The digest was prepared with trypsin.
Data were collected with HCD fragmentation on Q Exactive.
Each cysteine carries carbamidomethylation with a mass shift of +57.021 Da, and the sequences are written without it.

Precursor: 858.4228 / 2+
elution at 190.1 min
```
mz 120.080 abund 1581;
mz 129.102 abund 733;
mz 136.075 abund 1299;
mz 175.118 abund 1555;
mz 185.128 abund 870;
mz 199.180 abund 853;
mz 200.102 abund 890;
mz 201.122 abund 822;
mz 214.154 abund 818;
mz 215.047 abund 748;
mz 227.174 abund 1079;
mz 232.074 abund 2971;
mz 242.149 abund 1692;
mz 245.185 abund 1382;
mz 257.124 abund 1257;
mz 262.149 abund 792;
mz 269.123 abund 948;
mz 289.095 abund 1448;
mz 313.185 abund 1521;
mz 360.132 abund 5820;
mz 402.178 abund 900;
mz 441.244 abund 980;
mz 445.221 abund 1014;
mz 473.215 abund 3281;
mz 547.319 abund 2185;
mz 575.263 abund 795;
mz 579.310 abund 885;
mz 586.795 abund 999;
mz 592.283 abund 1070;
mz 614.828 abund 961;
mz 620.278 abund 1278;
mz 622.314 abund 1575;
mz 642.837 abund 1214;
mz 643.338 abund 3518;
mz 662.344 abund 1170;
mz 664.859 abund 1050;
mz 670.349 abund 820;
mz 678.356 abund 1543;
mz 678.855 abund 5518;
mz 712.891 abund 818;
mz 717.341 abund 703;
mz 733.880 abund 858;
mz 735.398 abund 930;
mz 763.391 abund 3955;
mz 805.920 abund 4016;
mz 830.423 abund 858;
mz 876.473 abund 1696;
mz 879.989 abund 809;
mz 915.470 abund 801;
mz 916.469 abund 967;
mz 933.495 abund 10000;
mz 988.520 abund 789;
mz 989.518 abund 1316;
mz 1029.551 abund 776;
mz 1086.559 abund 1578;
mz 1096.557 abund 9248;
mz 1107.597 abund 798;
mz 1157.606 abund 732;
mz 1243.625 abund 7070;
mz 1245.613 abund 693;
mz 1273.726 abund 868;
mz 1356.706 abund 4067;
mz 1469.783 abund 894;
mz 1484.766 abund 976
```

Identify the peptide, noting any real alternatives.
ACQLFYGITDATLSR
Confidence in the match: very strong
Not ruled out: n/a

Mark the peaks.
175.118 -> y1; 262.149 -> y2; 547.319 -> y5; 662.344 -> y6; 763.391 -> y7; 876.473 -> y8; 933.495 -> y9; 1096.557 -> y10; 1243.625 -> y11; 622.314 -> y11++; 1356.706 -> y12; 678.855 -> y12++; 1484.766 -> y13; 232.074 -> b2; 360.132 -> b3; 473.215 -> b4; 620.278 -> b5; 916.469 -> y9-NH3; 670.349 -> y12-NH3++; 733.880 -> y13-H2O++; 445.221 -> a4; 201.122 -> LS internal; 214.154 -> QL-CO internal; 242.149 -> QL internal; 289.095 -> CQ internal; 402.178 -> CQL internal; 120.080 -> immonium F; 136.075 -> immonium Y

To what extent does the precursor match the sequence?
The error is -2.2 ppm, given a calculated m/z of 858.4247.

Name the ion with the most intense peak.
You are looking at y9 at m/z 933.495, which corresponds to the last 9 residues (GITDATLSR), charge 1+.

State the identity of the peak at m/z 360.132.
The peak at m/z 360.132 is assigned to b3, which represents the first 3 residues (ACQ), charge 1+.